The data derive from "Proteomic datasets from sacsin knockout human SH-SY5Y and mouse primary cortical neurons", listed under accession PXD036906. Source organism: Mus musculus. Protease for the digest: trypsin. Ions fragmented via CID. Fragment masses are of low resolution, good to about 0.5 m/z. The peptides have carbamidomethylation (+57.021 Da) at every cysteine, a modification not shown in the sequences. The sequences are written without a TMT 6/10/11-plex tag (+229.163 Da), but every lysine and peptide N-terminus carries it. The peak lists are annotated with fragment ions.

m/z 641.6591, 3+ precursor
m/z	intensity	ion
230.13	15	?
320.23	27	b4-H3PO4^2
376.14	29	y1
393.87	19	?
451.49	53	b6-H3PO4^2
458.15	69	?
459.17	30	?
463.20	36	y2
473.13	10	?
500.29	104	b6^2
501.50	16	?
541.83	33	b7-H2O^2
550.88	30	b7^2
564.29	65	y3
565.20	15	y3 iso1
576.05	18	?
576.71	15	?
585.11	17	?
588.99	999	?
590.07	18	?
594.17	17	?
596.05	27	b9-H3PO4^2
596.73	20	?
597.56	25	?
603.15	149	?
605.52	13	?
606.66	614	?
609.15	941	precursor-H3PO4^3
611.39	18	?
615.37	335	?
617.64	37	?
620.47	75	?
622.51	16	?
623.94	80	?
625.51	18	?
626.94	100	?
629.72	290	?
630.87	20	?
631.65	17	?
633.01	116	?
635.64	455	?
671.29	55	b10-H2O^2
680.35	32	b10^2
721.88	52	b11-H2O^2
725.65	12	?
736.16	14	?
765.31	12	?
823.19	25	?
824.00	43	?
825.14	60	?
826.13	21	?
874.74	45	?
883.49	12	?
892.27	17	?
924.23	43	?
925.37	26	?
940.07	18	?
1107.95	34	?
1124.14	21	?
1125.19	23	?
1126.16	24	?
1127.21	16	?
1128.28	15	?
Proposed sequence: RS[Phospho]PSFDTSTATSK
Assignment confidence: low
Not ruled out: RSPS[Phospho]FDTSTATSK (low)
Species: Mus musculus
Measured neutral mass: 1921.955 Da